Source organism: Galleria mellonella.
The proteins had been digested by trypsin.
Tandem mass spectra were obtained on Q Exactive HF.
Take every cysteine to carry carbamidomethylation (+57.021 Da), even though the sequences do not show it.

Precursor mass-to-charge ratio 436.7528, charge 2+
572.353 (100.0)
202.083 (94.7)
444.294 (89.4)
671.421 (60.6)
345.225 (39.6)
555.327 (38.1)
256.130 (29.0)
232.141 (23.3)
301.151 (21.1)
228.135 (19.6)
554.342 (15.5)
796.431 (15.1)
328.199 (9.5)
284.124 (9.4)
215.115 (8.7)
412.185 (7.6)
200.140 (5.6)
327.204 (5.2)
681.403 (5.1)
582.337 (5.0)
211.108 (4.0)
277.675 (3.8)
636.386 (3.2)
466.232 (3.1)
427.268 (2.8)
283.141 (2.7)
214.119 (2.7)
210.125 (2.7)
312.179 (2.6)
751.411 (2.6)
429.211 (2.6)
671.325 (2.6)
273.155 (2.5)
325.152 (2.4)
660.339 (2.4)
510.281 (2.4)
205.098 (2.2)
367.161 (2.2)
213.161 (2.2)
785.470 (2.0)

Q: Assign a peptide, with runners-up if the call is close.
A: SNVQVIGR
ID confidence: secure

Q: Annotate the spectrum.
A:
* 200.140 = int(VQ-CO)
* 202.083 = b2+
* 213.161 = int(VI)
* 214.119 = int(NV)
* 215.115 = y2-NH3+
* 228.135 = int(VQ)
* 232.141 = y2+
* 273.155 = a3+
* 283.141 = b3-H2O+
* 284.124 = b3-NH3+
* 301.151 = b3+
* 327.204 = int(VQV)
* 328.199 = y3-NH3+
* 345.225 = y3+
* 412.185 = b4-NH3+
* 427.268 = y4-NH3+
* 429.211 = b4+
* 444.294 = y4+
* 555.327 = y5-NH3+
* 572.353 = y5+
* 671.421 = y6+
* 785.470 = y7+